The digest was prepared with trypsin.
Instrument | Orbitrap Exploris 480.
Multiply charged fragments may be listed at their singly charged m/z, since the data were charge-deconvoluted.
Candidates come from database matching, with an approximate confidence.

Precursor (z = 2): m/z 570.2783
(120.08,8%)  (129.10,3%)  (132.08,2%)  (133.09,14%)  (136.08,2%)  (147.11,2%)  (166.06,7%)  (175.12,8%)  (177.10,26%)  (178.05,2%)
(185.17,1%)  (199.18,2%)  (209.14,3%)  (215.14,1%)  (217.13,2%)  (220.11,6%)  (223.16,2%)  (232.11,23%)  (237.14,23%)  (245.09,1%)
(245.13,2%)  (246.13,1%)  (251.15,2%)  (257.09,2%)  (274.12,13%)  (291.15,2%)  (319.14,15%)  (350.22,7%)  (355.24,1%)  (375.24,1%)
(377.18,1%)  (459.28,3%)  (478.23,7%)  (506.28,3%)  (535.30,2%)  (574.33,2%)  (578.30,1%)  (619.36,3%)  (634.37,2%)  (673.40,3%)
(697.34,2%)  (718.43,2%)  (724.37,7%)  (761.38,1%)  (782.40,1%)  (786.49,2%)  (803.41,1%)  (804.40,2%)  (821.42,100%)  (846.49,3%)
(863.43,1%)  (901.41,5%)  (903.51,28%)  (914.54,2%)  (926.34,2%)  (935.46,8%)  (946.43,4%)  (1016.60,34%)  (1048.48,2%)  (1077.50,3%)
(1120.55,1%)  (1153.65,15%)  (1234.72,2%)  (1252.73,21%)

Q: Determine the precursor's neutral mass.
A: 1138.542 Da, obtained as 2 × (m/z − 1.00728).

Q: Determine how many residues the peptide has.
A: Its length is 9 residues.

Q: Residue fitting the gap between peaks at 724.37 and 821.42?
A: gap=97.05; residue=proline (P); residue mass=97.05

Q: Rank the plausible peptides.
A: [Carbamidomethyl]-FNPFVTSDR, 0.85

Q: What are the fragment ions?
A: y1 175.12 | y3 377.18 | y4 478.23 | y6 724.37 | y7 821.42 | y8 935.46 | b2 319.14 | y7-H2O 803.41 | y7-NH3 804.40 | a1 177.10 | a2 291.15 | F immonium 120.08